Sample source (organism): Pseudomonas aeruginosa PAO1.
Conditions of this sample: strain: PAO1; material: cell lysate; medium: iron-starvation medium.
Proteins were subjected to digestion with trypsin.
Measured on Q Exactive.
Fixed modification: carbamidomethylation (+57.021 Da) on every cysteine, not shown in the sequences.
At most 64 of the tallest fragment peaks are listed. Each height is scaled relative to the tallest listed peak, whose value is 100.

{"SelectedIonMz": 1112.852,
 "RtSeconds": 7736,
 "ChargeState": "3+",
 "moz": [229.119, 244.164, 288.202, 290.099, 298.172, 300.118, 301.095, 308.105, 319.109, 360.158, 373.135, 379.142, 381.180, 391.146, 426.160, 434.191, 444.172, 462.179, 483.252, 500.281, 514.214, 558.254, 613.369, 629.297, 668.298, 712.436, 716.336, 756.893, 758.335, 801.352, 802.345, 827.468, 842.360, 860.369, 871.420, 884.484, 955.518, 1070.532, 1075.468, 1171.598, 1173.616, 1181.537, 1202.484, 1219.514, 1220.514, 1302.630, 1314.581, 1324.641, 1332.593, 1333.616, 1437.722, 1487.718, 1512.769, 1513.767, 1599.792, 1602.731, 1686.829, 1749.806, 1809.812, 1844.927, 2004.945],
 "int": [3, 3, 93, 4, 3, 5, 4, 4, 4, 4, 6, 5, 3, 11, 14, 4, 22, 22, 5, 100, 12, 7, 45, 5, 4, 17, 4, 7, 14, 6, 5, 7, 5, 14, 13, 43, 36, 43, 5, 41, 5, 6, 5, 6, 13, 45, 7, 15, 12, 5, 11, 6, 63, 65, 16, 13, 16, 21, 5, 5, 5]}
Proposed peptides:
- SSDTAPDSVDMLICSASSPIMTDAGDVLPDLR (almost certain)
Chemical formula: C137H226N36O54S3
Theoretical neutral mass: 3335.5207 Da
Cleavages seen: 20 of 31
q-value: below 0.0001
Taxon: Pseudomonas aeruginosa
Precursor neutral mass: 3335.534 Da
Ions assigned:
m/z 288.202: y2
m/z 500.281: y4
m/z 613.369: y5
m/z 712.436: y6
m/z 827.468: y7
m/z 884.484: y8
m/z 955.518: y9
m/z 1070.532: y10
m/z 1171.598: y11
m/z 1302.630: y12
m/z 1512.769: y14
m/z 756.893: y14 2+
m/z 1599.792: y15
m/z 1686.829: y16
m/z 1844.927: y18
m/z 2004.945: y19
m/z 290.099: b3
m/z 391.146: b4
m/z 462.179: b5
m/z 860.369: b9
m/z 1219.514: b12
m/z 1332.593: b13
m/z 483.252: y4-NH3
m/z 373.135: b4-H2O
m/z 444.172: b5-H2O
m/z 842.360: b9-H2O
m/z 1314.581: b13-H2O
m/z 434.191: a5
m/z 229.119: int DL
m/z 300.118: int PDS
m/z 301.095: int CSA-H2O
m/z 319.109: int CSA
m/z 360.158: int DML
m/z 514.214: int PDSVD
m/z 629.297: int PIMTDA
m/z 1513.767: y14 M+1